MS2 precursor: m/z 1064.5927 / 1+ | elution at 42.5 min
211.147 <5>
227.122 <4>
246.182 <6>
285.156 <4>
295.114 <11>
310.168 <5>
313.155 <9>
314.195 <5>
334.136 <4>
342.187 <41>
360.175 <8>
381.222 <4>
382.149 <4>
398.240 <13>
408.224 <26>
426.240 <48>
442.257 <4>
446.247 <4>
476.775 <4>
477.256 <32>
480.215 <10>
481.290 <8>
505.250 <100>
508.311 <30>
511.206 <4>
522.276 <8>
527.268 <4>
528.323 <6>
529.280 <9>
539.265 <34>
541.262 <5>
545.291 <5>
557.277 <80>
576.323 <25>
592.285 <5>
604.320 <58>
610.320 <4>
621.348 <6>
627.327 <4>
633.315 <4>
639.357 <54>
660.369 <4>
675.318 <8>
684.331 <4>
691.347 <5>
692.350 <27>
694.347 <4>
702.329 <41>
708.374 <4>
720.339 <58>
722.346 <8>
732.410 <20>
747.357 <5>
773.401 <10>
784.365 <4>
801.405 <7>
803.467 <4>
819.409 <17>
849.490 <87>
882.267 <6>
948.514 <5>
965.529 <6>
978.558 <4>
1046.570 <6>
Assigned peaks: 211.147: internal PL, 246.182: y2, 285.156: a3, 295.114: internal MY, 313.155: b3, 342.187: internal PLM, 398.240: a4, 408.224: b4-H2O, 426.240: b4, 505.250: internal PLMY, 508.311: y4, 522.276: internal MYVK, 529.280: a5, 539.265: b5-H2O, 557.277: b5, 604.320: internal PLMYV, 639.357: y5, 692.350: a6, 702.329: b6-H2O, 720.339: b6, 732.410: internal PLMYVK, 801.405: b7-H2O, 819.409: b7, 849.490: y7, 1046.570: parent-H2O
Best candidate: SQPLMYVKV
Reliability: 0.99
Also possible: nothing close
Mods: none
Elemental formula: C49H81N11O13S
Theoretical neutral mass: 1063.5736 Da
Error: +11.1 ppm
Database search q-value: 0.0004
Species: Homo sapiens
Precursor neutral mass: 1063.585 Da
Order not shown by the fragments: S1-Q2, K8-V9

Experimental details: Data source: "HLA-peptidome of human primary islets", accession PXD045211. Biological source: Homo sapiens. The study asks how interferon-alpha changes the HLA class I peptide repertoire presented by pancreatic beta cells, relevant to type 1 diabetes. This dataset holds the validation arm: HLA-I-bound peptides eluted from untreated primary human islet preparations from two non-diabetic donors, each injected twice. Experimental condition: material: pancreatic islets; clinical group: non-diabetic donor; treatment: none (untreated); extract: HLA class I-bound peptides (W6/32 immunoprecipitation). Prep note: protease digestion skipped. The mass spectrometer was timsTOF SCP.